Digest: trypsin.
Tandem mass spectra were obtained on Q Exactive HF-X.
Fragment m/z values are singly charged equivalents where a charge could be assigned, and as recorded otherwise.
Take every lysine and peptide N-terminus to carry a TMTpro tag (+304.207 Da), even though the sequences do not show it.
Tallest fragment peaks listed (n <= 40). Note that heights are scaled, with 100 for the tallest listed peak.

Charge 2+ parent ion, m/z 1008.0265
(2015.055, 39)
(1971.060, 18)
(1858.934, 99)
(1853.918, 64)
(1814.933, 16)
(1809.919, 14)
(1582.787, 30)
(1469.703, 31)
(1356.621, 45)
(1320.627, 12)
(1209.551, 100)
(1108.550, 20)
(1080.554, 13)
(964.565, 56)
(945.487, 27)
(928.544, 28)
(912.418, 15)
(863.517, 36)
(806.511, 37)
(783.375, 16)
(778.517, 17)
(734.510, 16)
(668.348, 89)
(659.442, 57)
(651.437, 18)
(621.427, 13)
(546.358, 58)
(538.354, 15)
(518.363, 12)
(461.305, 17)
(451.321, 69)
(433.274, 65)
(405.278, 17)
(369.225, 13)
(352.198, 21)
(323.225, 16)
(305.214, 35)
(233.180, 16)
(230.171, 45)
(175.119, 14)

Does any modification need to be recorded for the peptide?
No modification to report.

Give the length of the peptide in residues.
It contains 16 residues.

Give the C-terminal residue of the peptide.
Arginine, R.

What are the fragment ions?
175.119 y1, 369.225 y3, 668.348 y7, 783.375 y8, 912.418 y9, 1209.551 y12, 1356.621 y13, 1469.703 y14, 1582.787 y15, 433.274 b1, 546.358 b2, 659.442 b3, 806.511 b4, 352.198 y3-NH3, 405.278 a1, 518.363 a2, 778.517 a4, 2015.055 precursor, 305.214 tag ion

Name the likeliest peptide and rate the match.
QLLFPAEEDNGAGPPR (confident)

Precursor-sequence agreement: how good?
The calculated m/z equals 1008.0295; accordingly, the error equals -3.0 ppm.

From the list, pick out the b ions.
b1, b2, b3 and b4.